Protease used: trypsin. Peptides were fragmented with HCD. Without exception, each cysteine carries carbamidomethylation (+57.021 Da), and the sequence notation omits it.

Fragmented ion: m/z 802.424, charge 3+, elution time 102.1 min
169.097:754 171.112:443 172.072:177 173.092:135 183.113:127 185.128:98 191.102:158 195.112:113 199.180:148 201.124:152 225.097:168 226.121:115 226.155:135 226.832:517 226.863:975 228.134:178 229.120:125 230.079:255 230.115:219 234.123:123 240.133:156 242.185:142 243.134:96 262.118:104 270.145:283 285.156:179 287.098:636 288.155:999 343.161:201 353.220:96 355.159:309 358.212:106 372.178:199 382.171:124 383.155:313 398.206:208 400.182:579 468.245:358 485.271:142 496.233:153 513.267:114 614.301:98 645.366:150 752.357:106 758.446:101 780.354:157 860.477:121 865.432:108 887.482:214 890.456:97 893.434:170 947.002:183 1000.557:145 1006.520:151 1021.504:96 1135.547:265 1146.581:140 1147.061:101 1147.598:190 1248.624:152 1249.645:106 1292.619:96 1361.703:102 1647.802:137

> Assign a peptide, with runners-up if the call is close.
1. IGNDLLNFFSHFIELKTQPAT (firm)

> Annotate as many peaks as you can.
191.102 = y2 +AT, 288.155 = y3 +P, 758.446 = y7, 887.482 = y8 +E, 1000.557 = y9 +I, 890.456 = y15²⁺, 947.002 = y16²⁺ +L, 1146.581 = y20²⁺, 171.112 = b2 +IG, 285.156 = b3 +N, 400.182 = b4 +D, 513.267 = b5 +L, 1647.802 = b14, 173.092 = y2-H2O, 270.145 = y3-H2O, 398.206 = y4-H2O, 382.171 = b4-H2O, 383.155 = b4-NH3, 496.233 = b5-NH3, 485.271 = a5, 287.098 = int. GND, 343.161 = int. NDL

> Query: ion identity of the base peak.
At m/z 288.155 the ion is y3, which denotes the last 3 residues (PAT), charge 1+.